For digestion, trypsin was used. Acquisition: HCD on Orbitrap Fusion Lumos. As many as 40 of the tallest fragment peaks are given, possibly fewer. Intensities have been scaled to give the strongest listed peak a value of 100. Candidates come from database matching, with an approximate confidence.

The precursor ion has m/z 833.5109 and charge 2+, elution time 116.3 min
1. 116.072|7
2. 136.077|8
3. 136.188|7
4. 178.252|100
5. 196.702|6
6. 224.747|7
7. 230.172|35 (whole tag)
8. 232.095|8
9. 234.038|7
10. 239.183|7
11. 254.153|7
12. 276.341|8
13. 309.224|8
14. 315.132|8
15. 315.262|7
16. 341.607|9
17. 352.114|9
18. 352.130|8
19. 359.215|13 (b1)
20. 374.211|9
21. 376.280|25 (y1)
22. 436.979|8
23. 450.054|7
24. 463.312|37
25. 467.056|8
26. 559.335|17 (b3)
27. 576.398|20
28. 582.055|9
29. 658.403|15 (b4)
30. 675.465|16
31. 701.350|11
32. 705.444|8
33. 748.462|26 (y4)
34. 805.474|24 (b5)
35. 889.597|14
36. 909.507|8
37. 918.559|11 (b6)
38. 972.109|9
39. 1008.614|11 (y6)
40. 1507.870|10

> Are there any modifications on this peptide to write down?
Yes. Reportable: a TMT 6/10/11-plex tag on the N-terminus and a TMT 6/10/11-plex tag on K10.

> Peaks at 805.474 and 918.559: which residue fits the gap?
The distance between the peaks is 113.085, which fits the residue mass of leucine or isoleucine (L/I), 113.084.

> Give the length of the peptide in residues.
10 residues.

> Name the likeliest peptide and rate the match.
{"[TMT6plex]-ELSVFLPQFK[TMT6plex]": 0.99}

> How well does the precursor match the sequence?
m/z calculated: 833.5026. Resulting error: +9.9 ppm.

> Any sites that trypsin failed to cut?
Missed sites: 0.

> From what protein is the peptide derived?
Putative sigma54 specific transcriptional regulator (Dhaf_1966, B8FR91), residues 240 to 249.